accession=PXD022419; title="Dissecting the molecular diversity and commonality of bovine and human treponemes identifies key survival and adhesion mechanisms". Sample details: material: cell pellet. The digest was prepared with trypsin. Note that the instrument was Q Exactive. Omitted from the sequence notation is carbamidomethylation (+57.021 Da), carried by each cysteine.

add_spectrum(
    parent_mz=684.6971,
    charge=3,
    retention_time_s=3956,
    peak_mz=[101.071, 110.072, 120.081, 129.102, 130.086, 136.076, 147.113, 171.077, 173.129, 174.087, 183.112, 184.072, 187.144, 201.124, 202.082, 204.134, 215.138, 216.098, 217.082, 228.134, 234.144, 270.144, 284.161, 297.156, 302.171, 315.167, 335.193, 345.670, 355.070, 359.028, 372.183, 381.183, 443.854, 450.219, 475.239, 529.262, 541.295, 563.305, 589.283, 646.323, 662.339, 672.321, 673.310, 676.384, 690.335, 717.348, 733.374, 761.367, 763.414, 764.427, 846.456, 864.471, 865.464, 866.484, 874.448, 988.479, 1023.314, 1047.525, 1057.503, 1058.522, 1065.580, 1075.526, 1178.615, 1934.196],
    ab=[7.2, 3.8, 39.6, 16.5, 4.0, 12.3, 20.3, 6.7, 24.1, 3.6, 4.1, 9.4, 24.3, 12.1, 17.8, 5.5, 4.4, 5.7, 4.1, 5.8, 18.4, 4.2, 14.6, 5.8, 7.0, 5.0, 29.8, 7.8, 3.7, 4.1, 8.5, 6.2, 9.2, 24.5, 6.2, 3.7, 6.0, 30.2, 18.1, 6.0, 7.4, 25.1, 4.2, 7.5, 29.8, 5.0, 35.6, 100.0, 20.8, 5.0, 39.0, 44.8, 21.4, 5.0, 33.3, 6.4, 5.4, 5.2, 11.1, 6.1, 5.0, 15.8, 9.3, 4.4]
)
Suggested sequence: NRGFNTAINSLTSILDTSK
Estimated confidence: 0.50
Also possible: NRGFNTAINSITSILDTSK [0.50]
Precursor neutral mass: 2051.069 Da
Explained peaks for the first candidate:
y1: 147.113
y2: 234.144
y3: 335.193
y4: 450.219
y5: 563.305
y6: 676.384
y7: 763.414
y8: 864.471
y11: 1178.615
b4: 475.239
b5: 589.283
b6: 690.335
b6(2+): 345.670
b7: 761.367
b7(2+): 381.183
b8: 874.448
b9: 988.479
b10: 1075.526
y1-H2O: 129.102
y1-NH3: 130.086
y8-H2O: 846.456
b6-H2O: 672.321
b6-NH3: 673.310
b7-H2O(2+): 372.183
b10-H2O: 1057.503
b10-NH3: 1058.522
b10-H2O(2+): 529.262
a6: 662.339
a7: 733.374
a10: 1047.525
internal SL-CO: 173.129
internal NS-CO: 174.087
internal SL-H2O: 183.112
internal NS-H2O: 184.072
internal LT-CO: 187.144
internal SL: 201.124
internal NS: 202.082
internal LT: 215.138
internal NT: 216.098
internal DT: 217.082
internal IN: 228.134
internal SLT-H2O: 284.161
internal INS-H2O: 297.156
internal SLT: 302.171
internal INS: 315.167
imm(F): 120.081